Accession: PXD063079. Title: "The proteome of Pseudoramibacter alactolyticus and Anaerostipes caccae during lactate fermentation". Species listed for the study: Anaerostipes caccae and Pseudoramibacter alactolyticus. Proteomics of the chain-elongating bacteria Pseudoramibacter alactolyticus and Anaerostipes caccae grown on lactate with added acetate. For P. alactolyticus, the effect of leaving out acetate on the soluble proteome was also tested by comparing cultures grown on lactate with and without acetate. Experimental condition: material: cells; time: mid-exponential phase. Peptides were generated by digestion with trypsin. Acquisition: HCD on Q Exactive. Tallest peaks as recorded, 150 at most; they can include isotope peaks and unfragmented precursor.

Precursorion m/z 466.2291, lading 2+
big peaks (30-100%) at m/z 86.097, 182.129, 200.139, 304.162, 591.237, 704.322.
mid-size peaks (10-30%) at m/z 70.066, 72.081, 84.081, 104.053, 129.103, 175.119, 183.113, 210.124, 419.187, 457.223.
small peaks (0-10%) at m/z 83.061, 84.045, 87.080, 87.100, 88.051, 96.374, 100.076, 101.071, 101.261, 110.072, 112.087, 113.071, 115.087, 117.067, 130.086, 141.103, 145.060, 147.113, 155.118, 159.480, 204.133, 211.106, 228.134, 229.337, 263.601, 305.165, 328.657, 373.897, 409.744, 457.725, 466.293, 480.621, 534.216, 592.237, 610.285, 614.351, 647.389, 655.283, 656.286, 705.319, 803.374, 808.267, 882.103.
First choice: QVIGDDER 0.99
Elemental formula: C37H62N12O16; Bonds covered: 6 of 7; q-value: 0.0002; Protein: Glycolate oxidase, subunit GlcD (ANACAC_01353, B0MCR1); Location: 16-23; Precursor neutral mass: 930.444 Da; Order taken from the database: Q1-V2
Peaks accounted for:
175.119  y1
304.162  y2
419.187  y3
534.216  y4
591.237  y5
704.322  y6
228.134  b2
210.124  b2-H2O
211.106  b2-NH3
610.285  b6-H2O
101.071  a1
200.139  a2
457.223  precursor-H2O^2
72.081  imm(V)
84.045  imm(E-H2O)
86.097  imm(L/I)
112.087  imm(R-NH3)
87.100  imm(L/I) isotope
305.165  y2 isotope
457.725  precursor-H2O^2 isotope
592.237  y5 isotope
705.319  y6 isotope